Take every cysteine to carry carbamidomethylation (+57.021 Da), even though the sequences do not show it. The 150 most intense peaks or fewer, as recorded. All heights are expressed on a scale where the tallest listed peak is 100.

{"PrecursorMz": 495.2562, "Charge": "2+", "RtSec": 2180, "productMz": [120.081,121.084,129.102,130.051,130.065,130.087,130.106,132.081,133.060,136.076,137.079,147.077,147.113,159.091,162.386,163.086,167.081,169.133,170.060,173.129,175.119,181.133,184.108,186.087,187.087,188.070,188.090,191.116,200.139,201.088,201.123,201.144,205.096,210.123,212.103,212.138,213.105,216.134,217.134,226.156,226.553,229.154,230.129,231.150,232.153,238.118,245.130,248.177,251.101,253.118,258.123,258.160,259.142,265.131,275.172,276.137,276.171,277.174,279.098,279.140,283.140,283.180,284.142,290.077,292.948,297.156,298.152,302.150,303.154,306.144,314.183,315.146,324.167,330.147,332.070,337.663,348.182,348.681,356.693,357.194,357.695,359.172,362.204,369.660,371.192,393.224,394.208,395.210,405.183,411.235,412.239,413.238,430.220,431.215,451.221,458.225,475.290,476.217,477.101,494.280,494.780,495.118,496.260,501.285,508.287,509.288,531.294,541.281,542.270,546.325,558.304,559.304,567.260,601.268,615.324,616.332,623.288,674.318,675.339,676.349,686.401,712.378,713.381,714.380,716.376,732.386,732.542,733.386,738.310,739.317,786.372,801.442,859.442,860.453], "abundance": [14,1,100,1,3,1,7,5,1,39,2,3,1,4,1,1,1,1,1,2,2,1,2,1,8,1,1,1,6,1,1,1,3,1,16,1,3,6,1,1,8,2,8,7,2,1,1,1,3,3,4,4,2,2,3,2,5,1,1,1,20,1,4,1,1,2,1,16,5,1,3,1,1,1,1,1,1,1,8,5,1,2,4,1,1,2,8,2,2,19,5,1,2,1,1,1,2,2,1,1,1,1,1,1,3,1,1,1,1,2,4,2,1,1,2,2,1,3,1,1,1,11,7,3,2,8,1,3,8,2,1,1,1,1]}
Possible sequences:
  AWGEALSKQ, favoured
Neutral mass: 988.498 Da
Fragment annotation:
230.129 → a(2)
732.386 → y(7)
159.091 → W immonium
258.123 → b(2)
362.204 → y(3)
147.077 → y(1)
733.386 → y(7) M+1
275.172 → y(2)
546.325 → y(5)
475.290 → y(4)
130.051 → y(1)-NH3
451.221 → y(8)-NH3^2+
315.146 → b(3)

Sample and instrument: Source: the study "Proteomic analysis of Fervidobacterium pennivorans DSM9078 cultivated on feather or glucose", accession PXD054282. Source organism: Fervidobacterium pennivorans DSM 9078. Protein digestion was performed with trypsin. Measurements were performed with Orbitrap Exploris 480 as the instrument.